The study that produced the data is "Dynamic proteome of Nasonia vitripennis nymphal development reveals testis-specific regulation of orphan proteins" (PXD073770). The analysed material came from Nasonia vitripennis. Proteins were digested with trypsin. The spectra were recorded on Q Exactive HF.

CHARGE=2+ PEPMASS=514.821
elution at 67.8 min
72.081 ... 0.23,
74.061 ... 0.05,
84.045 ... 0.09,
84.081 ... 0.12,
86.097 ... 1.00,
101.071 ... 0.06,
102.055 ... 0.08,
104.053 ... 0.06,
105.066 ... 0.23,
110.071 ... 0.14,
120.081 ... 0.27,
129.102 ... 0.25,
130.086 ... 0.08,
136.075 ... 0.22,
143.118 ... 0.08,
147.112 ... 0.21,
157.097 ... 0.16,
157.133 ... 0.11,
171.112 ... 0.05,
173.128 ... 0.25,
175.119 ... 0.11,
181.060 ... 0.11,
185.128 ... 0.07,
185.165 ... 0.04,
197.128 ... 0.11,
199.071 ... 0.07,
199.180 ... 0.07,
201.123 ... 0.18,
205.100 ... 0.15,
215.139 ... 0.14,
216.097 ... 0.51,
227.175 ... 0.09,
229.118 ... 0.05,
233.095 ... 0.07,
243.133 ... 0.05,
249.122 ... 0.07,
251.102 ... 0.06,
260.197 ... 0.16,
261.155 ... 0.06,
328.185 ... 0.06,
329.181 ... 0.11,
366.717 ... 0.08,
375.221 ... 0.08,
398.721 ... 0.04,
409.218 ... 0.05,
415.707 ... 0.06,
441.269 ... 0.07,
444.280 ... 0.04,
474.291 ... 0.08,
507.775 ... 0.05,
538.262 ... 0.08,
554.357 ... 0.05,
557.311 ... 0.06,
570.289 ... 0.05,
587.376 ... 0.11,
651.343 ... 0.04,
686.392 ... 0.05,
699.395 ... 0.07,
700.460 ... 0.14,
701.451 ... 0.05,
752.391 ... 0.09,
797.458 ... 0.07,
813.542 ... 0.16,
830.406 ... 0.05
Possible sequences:
- SQLLIVDIK (99%)
Share of listed intensity explained: 47% | Protein's organism: Nasonia vitripennis | Measured neutral mass: 1027.627 Da | Residues the ladder does not order: S1-Q2
Labelled peaks: imm. L/I = 86.097, b2+ = 216.097, y1-H2O+ = 129.102, imm. V = 72.081, y1+ = 147.112, y7+ = 813.542, y2+ = 260.197, y6+ = 700.460, imm. K-NH3 = 84.081, b3+ = 329.181, y5+ = 587.376, imm. Q-NH3 = 84.045, y4+ = 474.291, y3+ = 375.221, y1-NH3+ = 130.086, internal LIVD = 441.269, b2-NH3+ = 199.071, imm. Q = 101.071, internal IVD = 328.185